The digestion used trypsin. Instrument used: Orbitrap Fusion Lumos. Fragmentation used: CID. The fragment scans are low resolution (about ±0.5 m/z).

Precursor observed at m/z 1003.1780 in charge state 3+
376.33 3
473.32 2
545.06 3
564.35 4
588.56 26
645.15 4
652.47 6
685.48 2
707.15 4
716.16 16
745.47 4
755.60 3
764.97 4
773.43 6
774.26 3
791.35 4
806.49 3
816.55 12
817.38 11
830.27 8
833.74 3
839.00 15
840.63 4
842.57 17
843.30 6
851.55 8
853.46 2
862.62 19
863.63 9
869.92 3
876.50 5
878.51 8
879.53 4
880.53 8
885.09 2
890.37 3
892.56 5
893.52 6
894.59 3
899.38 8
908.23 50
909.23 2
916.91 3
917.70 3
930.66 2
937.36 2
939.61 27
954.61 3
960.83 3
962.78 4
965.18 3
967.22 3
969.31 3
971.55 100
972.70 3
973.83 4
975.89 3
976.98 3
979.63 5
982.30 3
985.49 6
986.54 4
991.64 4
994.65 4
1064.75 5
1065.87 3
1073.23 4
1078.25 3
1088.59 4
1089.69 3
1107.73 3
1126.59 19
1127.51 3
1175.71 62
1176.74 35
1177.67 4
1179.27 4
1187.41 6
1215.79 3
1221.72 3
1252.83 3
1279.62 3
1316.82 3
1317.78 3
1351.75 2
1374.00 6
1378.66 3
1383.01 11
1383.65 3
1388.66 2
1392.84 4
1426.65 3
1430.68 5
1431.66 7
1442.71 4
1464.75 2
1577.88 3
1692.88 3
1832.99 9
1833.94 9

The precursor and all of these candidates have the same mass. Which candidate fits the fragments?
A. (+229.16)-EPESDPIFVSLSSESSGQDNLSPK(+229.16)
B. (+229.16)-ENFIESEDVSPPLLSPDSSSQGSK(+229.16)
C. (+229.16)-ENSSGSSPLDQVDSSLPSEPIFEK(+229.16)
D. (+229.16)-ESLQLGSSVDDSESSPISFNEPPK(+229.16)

C: (+229.16)-ENSSGSSPLDQVDSSLPSEPIFEK(+229.16). For the b and y ions, the match counts are 4 for A, 8 for B, 19 for C and 6 for D.

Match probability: 0.99
Identified fragments: [(376.33, "y1"), (473.32, "b2"), (588.56, "y8++"), (652.47, "y3"), (716.16, "b12++"), (839.00, "y13++"), (862.62, "y5"), (863.63, "y5 isotope"), (878.51, "b7"), (879.53, "b7 isotope"), (908.23, "b16-H2O++"), (991.64, "y6"), (1088.59, "b9"), (1089.69, "b9 isotope"), (1175.71, "y8"), (1176.74, "y8 isotope"), (1430.68, "b12"), (1577.88, "y12"), (1832.99, "b16"), (1833.94, "b16 isotope")]